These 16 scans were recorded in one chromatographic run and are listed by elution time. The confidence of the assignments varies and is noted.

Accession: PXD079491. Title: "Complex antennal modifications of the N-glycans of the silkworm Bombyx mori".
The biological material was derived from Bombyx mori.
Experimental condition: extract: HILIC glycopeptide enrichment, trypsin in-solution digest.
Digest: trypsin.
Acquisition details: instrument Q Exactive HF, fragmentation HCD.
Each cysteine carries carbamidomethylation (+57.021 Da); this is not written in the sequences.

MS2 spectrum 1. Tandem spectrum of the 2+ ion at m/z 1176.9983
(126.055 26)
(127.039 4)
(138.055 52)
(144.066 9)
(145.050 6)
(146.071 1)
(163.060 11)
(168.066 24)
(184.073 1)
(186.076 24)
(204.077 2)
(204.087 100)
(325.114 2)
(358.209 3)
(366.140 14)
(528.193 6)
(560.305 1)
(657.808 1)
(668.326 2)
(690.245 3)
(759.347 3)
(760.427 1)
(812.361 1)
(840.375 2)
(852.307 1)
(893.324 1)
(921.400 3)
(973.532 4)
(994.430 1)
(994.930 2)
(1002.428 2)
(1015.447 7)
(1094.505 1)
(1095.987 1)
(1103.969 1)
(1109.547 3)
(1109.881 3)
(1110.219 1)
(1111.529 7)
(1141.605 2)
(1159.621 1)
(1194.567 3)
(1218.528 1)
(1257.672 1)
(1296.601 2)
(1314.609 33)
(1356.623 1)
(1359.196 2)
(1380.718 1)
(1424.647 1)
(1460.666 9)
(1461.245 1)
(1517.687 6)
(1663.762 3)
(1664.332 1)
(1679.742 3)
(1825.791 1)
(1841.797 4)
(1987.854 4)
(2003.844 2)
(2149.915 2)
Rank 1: no reliable match

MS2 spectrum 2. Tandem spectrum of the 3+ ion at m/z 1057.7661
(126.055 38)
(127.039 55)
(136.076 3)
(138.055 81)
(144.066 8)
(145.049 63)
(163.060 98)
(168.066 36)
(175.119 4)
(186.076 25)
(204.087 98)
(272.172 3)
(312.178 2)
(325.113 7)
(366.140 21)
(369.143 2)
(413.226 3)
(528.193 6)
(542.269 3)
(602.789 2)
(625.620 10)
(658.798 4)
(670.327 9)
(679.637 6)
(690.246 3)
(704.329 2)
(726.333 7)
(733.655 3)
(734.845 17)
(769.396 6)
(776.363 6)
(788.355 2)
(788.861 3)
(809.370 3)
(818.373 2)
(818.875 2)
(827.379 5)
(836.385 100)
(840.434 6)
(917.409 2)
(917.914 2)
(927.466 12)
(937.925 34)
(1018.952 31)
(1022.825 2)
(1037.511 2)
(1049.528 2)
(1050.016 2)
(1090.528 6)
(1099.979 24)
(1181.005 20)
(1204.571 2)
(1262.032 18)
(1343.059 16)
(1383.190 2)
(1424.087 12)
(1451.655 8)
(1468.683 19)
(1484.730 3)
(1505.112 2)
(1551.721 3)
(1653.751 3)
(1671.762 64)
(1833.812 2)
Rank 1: YTN[Glycan:HexNAc2Hex8]YSAVQETHR, strong
Modified residues: an N-glycan of composition HexNAc2Hex8 on N3; Precursor error: +6.6 ppm; Order not fixed by the main ion series: Y1-T2
Identified fragments: 175.119 (y1), 312.178 (y2), 413.226 (y3), 542.269 (y4), 670.327 (y5), 769.396 (y6), 840.434 (y7), 927.466 (y8), 1090.528 (y9), 1204.571 (y10), 602.789 (y10^2+), 138.055 (ox HexNAc fragment), 144.066 (ox HexNAc fragment), 168.066 (ox HexNAc-2H2O), 186.076 (ox HexNAc-H2O), 204.087 (ox HexNAc), 366.140 (ox HexHexNAc), 528.193 (ox Hex2HexNAc), 625.620 (Y2^3+), 679.637 (Y3^3+), 733.655 (Y4^3+), 734.845 (Y0^2+), 836.385 (Y1^2+), 937.925 (Y2^2+), 1018.952 (Y3^2+), 1099.979 (Y4^2+), 1181.005 (Y5^2+), 1468.683 (Y0), 1671.762 (Y1), 136.076 (imm. Y)

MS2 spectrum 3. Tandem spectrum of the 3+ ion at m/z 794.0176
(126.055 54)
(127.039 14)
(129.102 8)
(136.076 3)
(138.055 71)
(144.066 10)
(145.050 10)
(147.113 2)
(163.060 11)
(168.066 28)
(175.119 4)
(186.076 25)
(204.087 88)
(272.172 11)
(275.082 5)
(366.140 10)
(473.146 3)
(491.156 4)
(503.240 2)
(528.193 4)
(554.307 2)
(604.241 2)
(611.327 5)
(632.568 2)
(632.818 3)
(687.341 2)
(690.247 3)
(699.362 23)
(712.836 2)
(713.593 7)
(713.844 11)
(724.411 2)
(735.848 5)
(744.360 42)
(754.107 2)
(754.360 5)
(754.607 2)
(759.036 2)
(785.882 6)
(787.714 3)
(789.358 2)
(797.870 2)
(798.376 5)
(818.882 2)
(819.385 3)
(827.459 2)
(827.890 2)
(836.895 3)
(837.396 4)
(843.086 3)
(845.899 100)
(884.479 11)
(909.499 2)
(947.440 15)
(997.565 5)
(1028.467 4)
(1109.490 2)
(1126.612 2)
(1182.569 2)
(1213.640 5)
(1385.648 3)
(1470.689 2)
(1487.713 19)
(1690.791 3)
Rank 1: N[Glycan:HexNAc2Hex3]CSEIGKPVACPR, strong
Modified residues: an N-glycan of composition HexNAc2Hex3 on N1; Precursor error: +4.9 ppm; Protein: Zonadhesin-like (A0A8R2R4Q9); Order not fixed by the main ion series: P8-V9, A10-C11
Identified fragments: 175.119 (y1), 272.172 (y2), 503.240 (y4), 699.362 (y6), 827.459 (y7), 884.479 (y8), 997.565 (y9), 1126.612 (y10), 1213.640 (y11), 687.341 (y12^2+), 275.082 (b2), 491.156 (b4), 604.241 (b5), 789.358 (b7), 473.146 (b4-18), 138.055 (ox HexNAc fragment), 144.066 (ox HexNAc fragment), 168.066 (ox HexNAc-2H2O), 186.076 (ox HexNAc-H2O), 204.087 (ox HexNAc), 366.140 (ox HexHexNAc), 528.193 (ox Hex2HexNAc), 744.360 (Y0^2+), 845.899 (Y1^2+), 947.440 (Y2^2+), 1028.467 (Y3^2+), 1109.490 (Y4^2+), 1487.713 (Y0), 1690.791 (Y1)

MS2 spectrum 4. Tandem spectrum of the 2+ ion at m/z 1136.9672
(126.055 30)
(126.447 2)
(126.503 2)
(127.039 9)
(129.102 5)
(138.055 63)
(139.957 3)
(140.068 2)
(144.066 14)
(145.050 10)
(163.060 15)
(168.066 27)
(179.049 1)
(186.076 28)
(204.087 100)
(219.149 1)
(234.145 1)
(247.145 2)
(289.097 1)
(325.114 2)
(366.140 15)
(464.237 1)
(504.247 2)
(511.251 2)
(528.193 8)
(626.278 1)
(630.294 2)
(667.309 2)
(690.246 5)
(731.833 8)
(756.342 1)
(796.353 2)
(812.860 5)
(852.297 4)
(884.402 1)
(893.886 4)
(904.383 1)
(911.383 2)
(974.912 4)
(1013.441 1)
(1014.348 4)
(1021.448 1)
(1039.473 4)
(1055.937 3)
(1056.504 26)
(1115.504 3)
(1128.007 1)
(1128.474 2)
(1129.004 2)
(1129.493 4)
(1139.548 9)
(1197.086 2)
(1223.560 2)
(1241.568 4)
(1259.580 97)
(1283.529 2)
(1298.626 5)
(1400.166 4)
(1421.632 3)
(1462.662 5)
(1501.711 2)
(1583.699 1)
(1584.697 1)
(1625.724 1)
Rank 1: VFEQYEN[Glycan:HexNAc2Hex5]K, strong
Modified residues: an N-glycan of composition HexNAc2Hex5 on N7; Precursor error: +2.0 ppm; Protein: Carboxypeptidase (101740973, A0A8R1WLE0); Residues: 260-267; Order not fixed by the main ion series: V1-F2, E3-Q4, N7-K8
Identified fragments: 247.145 (b2), 504.247 (b4), 667.309 (b5), 796.353 (b6), 129.102 (y1-18), 219.149 (a2), 138.055 (ox HexNAc fragment), 144.066 (ox HexNAc fragment), 168.066 (ox HexNAc-2H2O), 186.076 (ox HexNAc-H2O), 204.087 (ox HexNAc), 366.140 (ox HexHexNAc), 528.193 (ox Hex2HexNAc), 630.294 (Y1^2+), 731.833 (Y2^2+), 812.860 (Y3^2+), 893.886 (Y4^2+), 974.912 (Y5^2+), 1056.504 (Y0), 1259.580 (Y1), 1462.662 (Y2)

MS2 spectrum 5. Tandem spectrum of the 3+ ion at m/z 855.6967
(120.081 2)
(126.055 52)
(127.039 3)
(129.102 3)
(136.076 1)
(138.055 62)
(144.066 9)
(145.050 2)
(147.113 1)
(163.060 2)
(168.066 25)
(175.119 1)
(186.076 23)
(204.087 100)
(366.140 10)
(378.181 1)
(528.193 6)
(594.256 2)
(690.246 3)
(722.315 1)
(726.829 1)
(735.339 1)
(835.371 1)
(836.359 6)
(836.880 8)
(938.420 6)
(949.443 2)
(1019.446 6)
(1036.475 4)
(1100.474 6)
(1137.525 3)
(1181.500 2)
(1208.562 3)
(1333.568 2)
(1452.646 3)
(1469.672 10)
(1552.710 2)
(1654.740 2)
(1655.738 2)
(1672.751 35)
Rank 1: FNATSINQSEACK, carrying an N-glycan of composition HexNAc3Hex3 (+1095.397 Da) at an undetermined site, strong
Identified fragments: 147.113 (y1), 378.181 (y3), 594.256 (y5), 722.315 (y6), 836.359 (y7), 949.443 (y8), 1036.475 (y9), 1137.525 (y10), 1208.562 (y11), 129.102 (y1-18), 1019.446 (y9-17), 138.055 (ox HexNAc fragment), 144.066 (ox HexNAc fragment), 168.066 (ox HexNAc-2H2O), 186.076 (ox HexNAc-H2O), 204.087 (ox HexNAc), 366.140 (ox HexHexNAc), 528.193 (ox Hex2HexNAc), 735.339 (Y0^2+), 836.880 (Y1^2+), 938.420 (Y2^2+), 1100.474 (Y4^2+), 1181.500 (Y5^2+), 1469.672 (Y0), 1672.751 (Y1), 120.081 (imm. F)

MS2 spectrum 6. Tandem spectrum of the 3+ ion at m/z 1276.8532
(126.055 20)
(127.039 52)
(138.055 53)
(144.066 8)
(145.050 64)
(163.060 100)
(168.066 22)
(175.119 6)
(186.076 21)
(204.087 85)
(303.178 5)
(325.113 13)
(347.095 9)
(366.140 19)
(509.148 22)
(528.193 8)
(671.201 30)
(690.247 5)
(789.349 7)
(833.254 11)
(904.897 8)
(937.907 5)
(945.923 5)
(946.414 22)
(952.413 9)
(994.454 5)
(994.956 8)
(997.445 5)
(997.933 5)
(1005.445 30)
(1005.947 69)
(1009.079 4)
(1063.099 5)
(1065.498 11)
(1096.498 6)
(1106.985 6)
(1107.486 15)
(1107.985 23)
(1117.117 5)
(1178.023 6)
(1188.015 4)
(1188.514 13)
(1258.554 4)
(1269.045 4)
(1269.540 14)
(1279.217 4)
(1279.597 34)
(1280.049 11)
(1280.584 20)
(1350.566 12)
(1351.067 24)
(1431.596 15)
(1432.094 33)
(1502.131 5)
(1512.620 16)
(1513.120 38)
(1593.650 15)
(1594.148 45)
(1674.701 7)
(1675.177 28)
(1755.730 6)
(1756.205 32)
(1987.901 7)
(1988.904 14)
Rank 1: unassigned

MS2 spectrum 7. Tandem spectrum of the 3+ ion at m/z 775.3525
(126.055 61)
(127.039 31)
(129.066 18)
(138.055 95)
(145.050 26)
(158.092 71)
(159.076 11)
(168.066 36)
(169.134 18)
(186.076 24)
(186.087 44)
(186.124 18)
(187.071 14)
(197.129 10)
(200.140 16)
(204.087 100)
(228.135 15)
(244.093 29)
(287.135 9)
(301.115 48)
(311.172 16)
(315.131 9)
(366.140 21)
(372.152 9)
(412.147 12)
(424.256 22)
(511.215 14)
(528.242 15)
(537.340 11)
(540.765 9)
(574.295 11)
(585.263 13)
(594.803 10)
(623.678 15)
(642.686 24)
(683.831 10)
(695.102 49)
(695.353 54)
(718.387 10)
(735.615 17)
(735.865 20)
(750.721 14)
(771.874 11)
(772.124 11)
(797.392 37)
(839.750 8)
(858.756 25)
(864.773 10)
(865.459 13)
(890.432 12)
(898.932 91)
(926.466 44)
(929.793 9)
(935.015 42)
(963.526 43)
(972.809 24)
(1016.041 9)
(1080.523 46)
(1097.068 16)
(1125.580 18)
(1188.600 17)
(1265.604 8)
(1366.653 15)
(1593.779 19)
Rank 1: N[Glycan:HexNAc2Hex2]ITGQPWEEHQVR, strong
Modified residues: an N-glycan of composition HexNAc2Hex2 on N1; Precursor error: +0.7 ppm; Order not fixed by the main ion series: N1-I2, G4-Q5, P6-W7, E8-R13
Identified fragments: 1080.523 (y8), 540.765 (y8^2+), 1265.604 (y10), 1366.653 (y11), 683.831 (y11^2+), 228.135 (b2), 797.392 (b7), 158.092 (y1-17), 311.172 (b3-18), 200.140 (a2), 138.055 (ox HexNAc fragment), 168.066 (ox HexNAc-2H2O), 186.076 (ox HexNAc-H2O), 204.087 (ox HexNAc), 366.140 (ox HexHexNAc), 898.932 (Y1^2+), 1593.779 (Y0), 287.135 (int(TGQ))

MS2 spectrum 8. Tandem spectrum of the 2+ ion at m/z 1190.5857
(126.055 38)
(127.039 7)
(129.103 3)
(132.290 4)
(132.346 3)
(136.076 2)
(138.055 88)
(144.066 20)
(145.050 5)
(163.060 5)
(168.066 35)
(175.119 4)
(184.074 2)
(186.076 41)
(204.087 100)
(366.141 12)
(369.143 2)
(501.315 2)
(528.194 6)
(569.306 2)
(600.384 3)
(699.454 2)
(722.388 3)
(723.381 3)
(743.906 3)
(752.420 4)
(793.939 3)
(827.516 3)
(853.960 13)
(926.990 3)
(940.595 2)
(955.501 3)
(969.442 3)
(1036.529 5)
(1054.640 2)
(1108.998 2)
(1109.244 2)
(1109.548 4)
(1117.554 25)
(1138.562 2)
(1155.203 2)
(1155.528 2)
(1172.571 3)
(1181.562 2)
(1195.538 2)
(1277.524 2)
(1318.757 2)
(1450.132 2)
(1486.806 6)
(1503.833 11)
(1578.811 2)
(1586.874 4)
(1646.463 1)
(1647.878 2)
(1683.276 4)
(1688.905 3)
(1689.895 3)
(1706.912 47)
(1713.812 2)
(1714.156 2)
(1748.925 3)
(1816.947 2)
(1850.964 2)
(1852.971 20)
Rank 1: AN[Glycan:HexNAc2Hex2Fuc1]YTNLQVVTRPK, strong
Modified residues: an N-glycan of composition HexNAc2Hex2Fuc1 on N2; Precursor error: +5.9 ppm; Order not fixed by the main ion series: A1-N2, Y3-T4, T10-K13
Identified fragments: 501.315 (y4), 600.384 (y5), 699.454 (y6), 827.516 (y7), 940.595 (y8), 1054.640 (y9), 1318.757 (y11), 129.103 (y1-18), 138.055 (ox HexNAc fragment), 144.066 (ox HexNAc fragment), 168.066 (ox HexNAc-2H2O), 186.076 (ox HexNAc-H2O), 204.087 (ox HexNAc), 366.141 (ox HexHexNAc), 528.194 (ox Hex2HexNAc), 752.420 (Y0^2+), 853.960 (Y1^2+), 926.990 (Y1+Fuc^2+), 955.501 (Y2^2+), 1036.529 (Y3^2+), 1117.554 (Y4^2+), 1503.833 (Y0), 1706.912 (Y1), 1852.971 (Y1+Fuc), 136.076 (imm. Y)

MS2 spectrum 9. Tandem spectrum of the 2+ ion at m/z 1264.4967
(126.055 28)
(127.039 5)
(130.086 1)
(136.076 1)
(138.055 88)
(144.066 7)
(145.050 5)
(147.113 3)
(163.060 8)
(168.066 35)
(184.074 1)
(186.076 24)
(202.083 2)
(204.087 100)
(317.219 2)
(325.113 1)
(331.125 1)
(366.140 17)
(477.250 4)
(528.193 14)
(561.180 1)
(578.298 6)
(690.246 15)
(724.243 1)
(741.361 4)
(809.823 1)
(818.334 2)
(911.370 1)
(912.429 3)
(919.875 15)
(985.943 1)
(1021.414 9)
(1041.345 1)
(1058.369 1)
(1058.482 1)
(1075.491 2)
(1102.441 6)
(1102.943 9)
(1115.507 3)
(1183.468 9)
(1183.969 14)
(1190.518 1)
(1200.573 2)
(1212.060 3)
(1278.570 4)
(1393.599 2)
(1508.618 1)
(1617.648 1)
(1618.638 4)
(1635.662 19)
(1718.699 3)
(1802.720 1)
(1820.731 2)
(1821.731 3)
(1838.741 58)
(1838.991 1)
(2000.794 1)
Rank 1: SNEDDYGN[Glycan:HexNAc2Hex3]YTCGLK, strong
Modified residues: an N-glycan of composition HexNAc2Hex3 on N8; Precursor error: +3.9 ppm; Order not fixed by the main ion series: S1-N2, G7-N8, G12-L13
Identified fragments: 147.113 (y1), 317.219 (y3), 477.250 (y4), 578.298 (y5), 741.361 (y6), 912.429 (y8), 1075.491 (y9), 1190.518 (y10), 202.083 (b2), 331.125 (b3), 561.180 (b5), 724.243 (b6), 1058.369 (b9), 130.086 (y1-17), 184.074 (b2-18), 1041.345 (b9-17), 138.055 (ox HexNAc fragment), 144.066 (ox HexNAc fragment), 168.066 (ox HexNAc-2H2O), 186.076 (ox HexNAc-H2O), 204.087 (ox HexNAc), 366.140 (ox HexHexNAc), 528.193 (ox Hex2HexNAc), 818.334 (Y0^2+), 919.875 (Y1^2+), 1021.414 (Y2^2+), 1102.441 (Y3^2+), 1183.468 (Y4^2+), 1635.662 (Y0), 1838.741 (Y1), 136.076 (imm. Y), 1102.943 (Y3^2+ iso1), 1183.969 (Y4^2+ iso1)

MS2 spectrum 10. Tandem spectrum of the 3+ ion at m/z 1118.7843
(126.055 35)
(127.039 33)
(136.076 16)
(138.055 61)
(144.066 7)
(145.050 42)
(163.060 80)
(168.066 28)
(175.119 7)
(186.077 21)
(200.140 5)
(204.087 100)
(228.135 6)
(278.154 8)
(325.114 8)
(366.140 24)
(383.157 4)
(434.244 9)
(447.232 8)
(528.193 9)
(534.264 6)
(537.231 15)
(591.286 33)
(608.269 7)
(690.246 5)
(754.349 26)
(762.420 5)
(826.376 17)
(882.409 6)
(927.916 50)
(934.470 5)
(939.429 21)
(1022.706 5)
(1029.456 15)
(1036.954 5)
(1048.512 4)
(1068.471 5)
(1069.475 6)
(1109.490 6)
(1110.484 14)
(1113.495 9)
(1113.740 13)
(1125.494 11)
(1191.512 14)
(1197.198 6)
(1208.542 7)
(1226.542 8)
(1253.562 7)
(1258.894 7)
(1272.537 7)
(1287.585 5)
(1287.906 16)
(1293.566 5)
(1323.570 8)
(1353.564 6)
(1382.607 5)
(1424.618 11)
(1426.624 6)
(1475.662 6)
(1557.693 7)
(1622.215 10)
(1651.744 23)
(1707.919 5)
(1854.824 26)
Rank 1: N[Glycan:HexNAc2Hex8]LTDCNGDSQIGVMK, strong
Modified residues: an N-glycan of composition HexNAc2Hex8 on N1; Precursor error: +4.6 ppm; Protein: Glucose-methanol-choline oxidoreductase N-terminal domain-containing protein (101741674, A0A8R2R0S0); Residues: 229-243; Order not fixed by the main ion series: N1-L2, G7-D8, S9-I11, G12-V13, M14-K15
Identified fragments: 278.154 (y2), 434.244 (y4), 762.420 (y7), 934.470 (y9), 1048.512 (y10), 1208.542 (y11), 1323.570 (y12), 1424.618 (y13), 228.135 (b2), 1191.512 (y11-17), 200.140 (a2), 138.055 (ox HexNAc fragment), 144.066 (ox HexNAc fragment), 168.066 (ox HexNAc-2H2O), 186.077 (ox HexNAc-H2O), 204.087 (ox HexNAc), 366.140 (ox HexHexNAc), 528.193 (ox Hex2HexNAc), 826.376 (Y0^2+), 927.916 (Y1^2+), 1029.456 (Y2^2+), 1110.484 (Y3^2+), 1272.537 (Y5^2+), 1651.744 (Y0), 1854.824 (Y1)

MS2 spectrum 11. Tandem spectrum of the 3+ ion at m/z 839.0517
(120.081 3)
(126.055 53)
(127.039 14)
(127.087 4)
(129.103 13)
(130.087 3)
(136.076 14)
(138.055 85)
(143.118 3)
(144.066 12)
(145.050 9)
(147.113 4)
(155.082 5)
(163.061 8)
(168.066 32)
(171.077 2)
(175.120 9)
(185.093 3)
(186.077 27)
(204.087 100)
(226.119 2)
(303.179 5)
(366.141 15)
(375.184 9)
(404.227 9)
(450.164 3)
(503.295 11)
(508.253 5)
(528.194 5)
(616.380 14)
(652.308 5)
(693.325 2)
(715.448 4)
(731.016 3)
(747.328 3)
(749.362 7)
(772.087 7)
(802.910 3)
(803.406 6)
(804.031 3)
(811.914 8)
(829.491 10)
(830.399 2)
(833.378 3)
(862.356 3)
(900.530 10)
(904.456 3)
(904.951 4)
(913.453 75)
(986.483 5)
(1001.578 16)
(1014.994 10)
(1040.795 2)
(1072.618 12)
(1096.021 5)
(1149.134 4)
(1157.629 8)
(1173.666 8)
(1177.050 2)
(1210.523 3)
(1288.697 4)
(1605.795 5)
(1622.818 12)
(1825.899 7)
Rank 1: YGNDTATANVIVTGAR with an N-glycan of about 892 Da, composition not settled, strong
Identified fragments: 175.120 (y1), 303.179 (y3), 404.227 (y4), 503.295 (y5), 616.380 (y6), 715.448 (y7), 829.491 (y8), 900.530 (y9), 1001.578 (y10), 1072.618 (y11), 1173.666 (y12), 1288.697 (y13), 450.164 (b4), 138.055 (ox HexNAc fragment), 144.066 (ox HexNAc fragment), 168.066 (ox HexNAc-2H2O), 186.077 (ox HexNAc-H2O), 204.087 (ox HexNAc), 366.141 (ox HexHexNAc), 528.194 (ox Hex2HexNAc), 731.016 (Y3^3+), 811.914 (Y0^2+), 913.453 (Y1^2+), 1014.994 (Y2^2+), 1096.021 (Y3^2+), 1177.050 (Y4^2+), 1622.818 (Y0), 1825.899 (Y1), 136.076 (imm. Y)

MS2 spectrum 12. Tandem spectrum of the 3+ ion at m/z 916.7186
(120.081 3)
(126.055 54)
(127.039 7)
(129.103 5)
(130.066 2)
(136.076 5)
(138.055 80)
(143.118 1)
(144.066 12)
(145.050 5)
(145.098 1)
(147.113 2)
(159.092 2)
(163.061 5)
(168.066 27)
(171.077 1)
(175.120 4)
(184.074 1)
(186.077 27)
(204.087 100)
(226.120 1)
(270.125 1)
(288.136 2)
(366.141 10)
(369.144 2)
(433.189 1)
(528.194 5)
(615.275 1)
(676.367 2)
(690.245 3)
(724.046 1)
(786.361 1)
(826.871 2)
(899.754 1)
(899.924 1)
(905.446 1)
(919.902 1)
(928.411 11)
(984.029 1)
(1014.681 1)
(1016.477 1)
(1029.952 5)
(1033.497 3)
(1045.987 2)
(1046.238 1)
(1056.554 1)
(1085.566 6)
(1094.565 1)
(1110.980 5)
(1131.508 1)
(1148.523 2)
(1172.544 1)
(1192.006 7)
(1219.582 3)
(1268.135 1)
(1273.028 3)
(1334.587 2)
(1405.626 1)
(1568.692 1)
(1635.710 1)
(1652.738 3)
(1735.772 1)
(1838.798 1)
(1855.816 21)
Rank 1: WTYADADQNDALN[Glycan:HexNAc3Hex3]R, strong
Modified residues: an N-glycan of composition HexNAc3Hex3 on N13; Precursor error: +5.4 ppm; Order not fixed by the main ion series: W1-T2, Y3-A4, A6-N13
Identified fragments: 175.120 (y1), 1016.477 (y9), 1131.508 (y10), 288.136 (b2), 928.411 (y8-17), 270.125 (b2-18), 433.189 (b3-18), 138.055 (ox HexNAc fragment), 144.066 (ox HexNAc fragment), 168.066 (ox HexNAc-2H2O), 186.077 (ox HexNAc-H2O), 204.087 (ox HexNAc), 366.141 (ox HexHexNAc), 528.194 (ox Hex2HexNAc), 826.871 (Y0^2+), 1029.952 (Y2^2+), 1110.980 (Y3^2+), 1192.006 (Y4^2+), 1273.028 (Y5^2+), 1652.738 (Y0), 1855.816 (Y1), 136.076 (imm. Y), 159.092 (imm. W)

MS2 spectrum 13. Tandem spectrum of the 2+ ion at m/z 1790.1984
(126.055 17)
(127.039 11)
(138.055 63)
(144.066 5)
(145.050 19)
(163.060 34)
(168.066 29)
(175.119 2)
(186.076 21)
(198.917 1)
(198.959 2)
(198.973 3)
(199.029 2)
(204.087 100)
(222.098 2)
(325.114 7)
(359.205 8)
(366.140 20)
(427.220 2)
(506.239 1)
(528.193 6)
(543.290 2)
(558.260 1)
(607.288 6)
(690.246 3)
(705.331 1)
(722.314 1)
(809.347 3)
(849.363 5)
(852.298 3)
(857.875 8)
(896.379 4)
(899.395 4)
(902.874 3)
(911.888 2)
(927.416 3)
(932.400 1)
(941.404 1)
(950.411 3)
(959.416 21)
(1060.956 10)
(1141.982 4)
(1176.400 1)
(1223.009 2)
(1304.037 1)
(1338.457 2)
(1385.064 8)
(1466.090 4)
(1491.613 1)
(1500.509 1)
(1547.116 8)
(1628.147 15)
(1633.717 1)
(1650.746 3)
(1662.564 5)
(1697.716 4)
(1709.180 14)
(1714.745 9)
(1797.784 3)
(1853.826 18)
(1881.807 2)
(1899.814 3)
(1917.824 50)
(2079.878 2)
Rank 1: IPTDMFN[Glycan:HexNAc2Hex9]SSDTM[Oxidation]PSR, strong
Modified residues: an N-glycan of composition HexNAc2Hex9 on N7 and oxidation on M12; Precursor error: +4.0 ppm; Order not fixed by the main ion series: I1-D4, P13-S14
Identified fragments: 175.119 (y1), 359.205 (y3), 506.239 (y4), 607.288 (y5), 722.314 (y6), 809.347 (y7), 896.379 (y8), 427.220 (b4), 558.260 (b5), 705.331 (b6), 543.290 (y5-64), 138.055 (ox HexNAc fragment), 144.066 (ox HexNAc fragment), 168.066 (ox HexNAc-2H2O), 186.076 (ox HexNAc-H2O), 204.087 (ox HexNAc), 366.140 (ox HexHexNAc), 528.193 (ox Hex2HexNAc), 857.875 (Y0^2+), 959.416 (Y1^2+), 1060.956 (Y2^2+), 1141.982 (Y3^2+), 1223.009 (Y4^2+), 1304.037 (Y5^2+), 1714.745 (Y0), 1917.824 (Y1)

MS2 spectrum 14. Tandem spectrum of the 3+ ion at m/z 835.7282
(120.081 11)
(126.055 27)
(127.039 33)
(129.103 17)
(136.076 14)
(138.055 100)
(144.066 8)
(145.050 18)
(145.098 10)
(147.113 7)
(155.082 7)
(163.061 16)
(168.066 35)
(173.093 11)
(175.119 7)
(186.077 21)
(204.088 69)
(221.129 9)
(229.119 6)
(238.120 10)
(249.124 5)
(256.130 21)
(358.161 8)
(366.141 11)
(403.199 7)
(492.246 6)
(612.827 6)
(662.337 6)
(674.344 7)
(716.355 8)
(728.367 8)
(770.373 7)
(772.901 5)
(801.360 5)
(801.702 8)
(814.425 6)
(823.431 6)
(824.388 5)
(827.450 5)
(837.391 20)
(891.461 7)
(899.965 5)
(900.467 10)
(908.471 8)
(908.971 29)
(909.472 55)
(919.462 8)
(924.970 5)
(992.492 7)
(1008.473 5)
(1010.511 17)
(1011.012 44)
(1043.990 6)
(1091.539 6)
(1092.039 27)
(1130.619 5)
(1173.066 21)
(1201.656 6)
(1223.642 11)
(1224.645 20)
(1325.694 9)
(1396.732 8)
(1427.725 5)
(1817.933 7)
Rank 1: not identified

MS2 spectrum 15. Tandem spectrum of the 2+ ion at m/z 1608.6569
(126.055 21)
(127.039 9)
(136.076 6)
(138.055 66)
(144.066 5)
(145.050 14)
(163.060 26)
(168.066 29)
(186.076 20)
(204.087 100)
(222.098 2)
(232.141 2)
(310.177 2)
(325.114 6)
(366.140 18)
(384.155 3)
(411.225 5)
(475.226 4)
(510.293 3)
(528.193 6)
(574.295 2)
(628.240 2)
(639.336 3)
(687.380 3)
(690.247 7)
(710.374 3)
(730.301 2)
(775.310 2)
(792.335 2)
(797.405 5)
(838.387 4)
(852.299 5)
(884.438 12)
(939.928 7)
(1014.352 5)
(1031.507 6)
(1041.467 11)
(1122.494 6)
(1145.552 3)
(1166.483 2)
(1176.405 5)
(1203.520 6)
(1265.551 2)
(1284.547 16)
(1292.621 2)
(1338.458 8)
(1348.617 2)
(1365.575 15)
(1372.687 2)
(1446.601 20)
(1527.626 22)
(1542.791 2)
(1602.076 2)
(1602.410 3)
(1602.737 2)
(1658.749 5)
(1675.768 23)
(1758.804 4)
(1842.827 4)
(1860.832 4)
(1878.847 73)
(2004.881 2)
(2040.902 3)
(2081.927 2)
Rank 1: YGYFN[Glycan:HexNAc2Hex7]FSSAEVTYK, strong
Modified residues: an N-glycan of composition HexNAc2Hex7 on N5; Precursor error: +4.4 ppm; Protein: Translocon-associated protein subunit beta (732862, Q2F5V9); Residues: 104-117; Order not fixed by the main ion series: Y1-Y3, Y13-K14
Identified fragments: 310.177 (y2), 411.225 (y3), 510.293 (y4), 639.336 (y5), 710.374 (y6), 797.405 (y7), 884.438 (y8), 1031.507 (y9), 1145.552 (y10), 1292.621 (y11), 384.155 (b3), 792.335 (b6), 1166.483 (b10), 1265.551 (b11), 628.240 (b5-17), 775.310 (b6-17), 138.055 (ox HexNAc fragment), 144.066 (ox HexNAc fragment), 168.066 (ox HexNAc-2H2O), 186.076 (ox HexNAc-H2O), 204.087 (ox HexNAc), 366.140 (ox HexHexNAc), 528.193 (ox Hex2HexNAc), 838.387 (Y0^2+), 939.928 (Y1^2+), 1041.467 (Y2^2+), 1122.494 (Y3^2+), 1203.520 (Y4^2+), 1284.547 (Y5^2+), 1675.768 (Y0), 1878.847 (Y1), 2081.927 (Y2), 136.076 (imm. Y)

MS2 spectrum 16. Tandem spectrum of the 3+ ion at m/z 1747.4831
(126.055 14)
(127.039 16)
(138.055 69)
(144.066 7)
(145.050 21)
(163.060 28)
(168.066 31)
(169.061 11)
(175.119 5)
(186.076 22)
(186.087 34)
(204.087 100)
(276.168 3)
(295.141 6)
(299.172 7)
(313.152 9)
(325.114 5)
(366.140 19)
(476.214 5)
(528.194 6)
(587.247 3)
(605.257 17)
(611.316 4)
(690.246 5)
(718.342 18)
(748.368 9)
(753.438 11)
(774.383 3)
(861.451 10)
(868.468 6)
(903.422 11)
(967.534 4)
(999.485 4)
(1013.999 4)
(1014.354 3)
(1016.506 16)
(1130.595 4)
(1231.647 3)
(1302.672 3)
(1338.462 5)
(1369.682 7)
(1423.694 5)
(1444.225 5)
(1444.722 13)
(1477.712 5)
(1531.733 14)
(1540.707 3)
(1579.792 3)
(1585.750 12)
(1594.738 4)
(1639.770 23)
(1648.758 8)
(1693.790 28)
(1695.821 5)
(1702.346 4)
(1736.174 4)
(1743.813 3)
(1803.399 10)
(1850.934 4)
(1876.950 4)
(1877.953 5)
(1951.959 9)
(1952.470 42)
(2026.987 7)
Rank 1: no peptide assigned